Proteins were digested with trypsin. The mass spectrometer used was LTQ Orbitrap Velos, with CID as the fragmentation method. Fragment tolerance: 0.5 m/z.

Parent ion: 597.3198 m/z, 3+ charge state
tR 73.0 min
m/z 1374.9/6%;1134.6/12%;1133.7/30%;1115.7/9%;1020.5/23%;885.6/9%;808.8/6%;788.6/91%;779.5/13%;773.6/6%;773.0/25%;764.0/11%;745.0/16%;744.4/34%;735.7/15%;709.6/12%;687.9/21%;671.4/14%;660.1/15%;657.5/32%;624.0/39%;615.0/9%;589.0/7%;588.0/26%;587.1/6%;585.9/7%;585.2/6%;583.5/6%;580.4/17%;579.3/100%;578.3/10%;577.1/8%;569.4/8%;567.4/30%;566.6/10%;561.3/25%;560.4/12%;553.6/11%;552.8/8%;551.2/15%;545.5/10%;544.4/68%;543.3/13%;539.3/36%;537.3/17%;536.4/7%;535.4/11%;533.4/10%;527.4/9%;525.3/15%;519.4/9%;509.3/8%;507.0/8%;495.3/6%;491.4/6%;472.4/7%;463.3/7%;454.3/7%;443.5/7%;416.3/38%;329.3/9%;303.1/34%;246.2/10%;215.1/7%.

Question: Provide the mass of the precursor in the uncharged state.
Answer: The expression (m/z − 1.00728) × 3 evaluates to 1788.938 Da.

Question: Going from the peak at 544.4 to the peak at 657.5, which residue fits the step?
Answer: Between the peaks lies a gap of 113.1, matching leucine or isoleucine (L/I), for which the residue mass is 113.1.

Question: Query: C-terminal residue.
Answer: R (arginine).

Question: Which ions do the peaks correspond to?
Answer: 215.1 (b2) | 246.2 (y2) | 303.1 (y3) | 329.3 (y6^2+) | 416.3 (y4) | 443.5 (y8^2+) | 454.3 (b5-H2O) | 472.4 (b5) | 525.3 (b6-H2O) | 527.4 (y5-NH3) | 543.3 (b6) | 544.4 (y5) | 545.5 (y5 iso1) | 560.4 (y10^2+) | 567.4 (b11^2+) | 615.0 (b12-H2O^2+) | 624.0 (b12^2+) | 657.5 (y6) | 660.1 (y12^2+) | 671.4 (b7) | 687.9 (b13^2+) | 709.6 (y13^2+) | 735.7 (b14-H2O^2+) | 744.4 (b14^2+) | 764.0 (b15-H2O^2+) | 773.0 (b15^2+) | 779.5 (y15-H2O^2+) | 788.6 (y15^2+) | 885.6 (y8) | 1020.5 (b10) | 1133.7 (b11) | 1134.6 (b11 iso1) | 1374.9 (b13)

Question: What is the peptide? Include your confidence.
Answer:
  DVGTVAQYADILQIGAR (0.99)

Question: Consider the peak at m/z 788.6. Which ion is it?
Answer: At m/z 788.6: y15^2+, corresponding to the last 15 residues (GTVAQYADILQIGAR), charge 2+.